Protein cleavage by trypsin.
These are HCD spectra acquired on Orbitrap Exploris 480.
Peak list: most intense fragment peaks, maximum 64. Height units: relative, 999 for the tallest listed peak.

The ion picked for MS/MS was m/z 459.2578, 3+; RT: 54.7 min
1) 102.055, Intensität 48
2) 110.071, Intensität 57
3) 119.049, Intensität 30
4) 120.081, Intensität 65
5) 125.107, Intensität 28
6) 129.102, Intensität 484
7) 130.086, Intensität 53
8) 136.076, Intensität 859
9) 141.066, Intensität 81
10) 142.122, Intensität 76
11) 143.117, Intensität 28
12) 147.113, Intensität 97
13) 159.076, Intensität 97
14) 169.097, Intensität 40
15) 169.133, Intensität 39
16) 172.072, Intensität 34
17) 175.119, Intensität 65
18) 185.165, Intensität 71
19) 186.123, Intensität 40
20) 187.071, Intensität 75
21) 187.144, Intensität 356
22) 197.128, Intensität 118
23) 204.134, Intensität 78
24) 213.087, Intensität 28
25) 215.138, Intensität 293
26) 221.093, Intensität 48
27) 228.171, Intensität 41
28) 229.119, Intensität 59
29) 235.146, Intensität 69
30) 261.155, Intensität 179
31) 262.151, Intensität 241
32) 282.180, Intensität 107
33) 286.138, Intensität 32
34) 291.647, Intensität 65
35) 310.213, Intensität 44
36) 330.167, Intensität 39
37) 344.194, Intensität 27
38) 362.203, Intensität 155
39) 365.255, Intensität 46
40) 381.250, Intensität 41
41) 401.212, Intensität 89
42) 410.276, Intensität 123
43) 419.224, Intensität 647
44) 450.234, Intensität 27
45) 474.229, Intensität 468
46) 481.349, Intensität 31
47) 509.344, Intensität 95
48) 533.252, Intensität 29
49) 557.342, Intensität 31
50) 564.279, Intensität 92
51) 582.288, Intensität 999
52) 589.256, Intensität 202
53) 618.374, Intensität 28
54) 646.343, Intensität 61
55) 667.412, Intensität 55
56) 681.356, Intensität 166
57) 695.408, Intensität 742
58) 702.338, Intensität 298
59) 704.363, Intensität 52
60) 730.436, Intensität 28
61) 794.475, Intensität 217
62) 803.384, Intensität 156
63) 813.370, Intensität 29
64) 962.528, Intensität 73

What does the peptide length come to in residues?
The peptide has 14 residues.

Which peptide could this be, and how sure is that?
1. ADVKPALVYGTGGK - 0.99

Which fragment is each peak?
147.113 -> y1, 204.134 -> y2, 261.155 -> y3, 362.203 -> y4, 419.224 -> y5, 582.288 -> y6, 291.647 -> y6^2+, 681.356 -> y7, 962.528 -> y10, 187.071 -> b2, 286.138 -> b3, 695.408 -> b7, 794.475 -> b8, 129.102 -> y1-H2O, 130.086 -> y1-NH3, 186.123 -> y2-H2O, 344.194 -> y4-H2O, 401.212 -> y5-H2O, 564.279 -> y6-H2O, 159.076 -> a2, 667.412 -> a7, 169.097 -> internal PA, 221.093 -> internal YG, 228.171 -> internal VK, 282.180 -> internal PAL, 381.250 -> internal PALV, 410.276 -> internal KPAL, 136.076 -> imm(Y)

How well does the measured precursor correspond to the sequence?
The theoretical value, m/z 459.2575, yields a relative error of +0.6 ppm.

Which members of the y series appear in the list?
y1, y2, y3, y4, y5, y6, y7 and y10.

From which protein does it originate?
Outer membrane basic lipo-protein (RL0196, Q1MMW7, Rhizobium johnstonii), residues 21 to 34; it is shared, with other genes numbering 13.

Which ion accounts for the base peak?
You are looking at y6 at m/z 582.288, which corresponds to the last 6 residues (YGTGGK), charge 1+.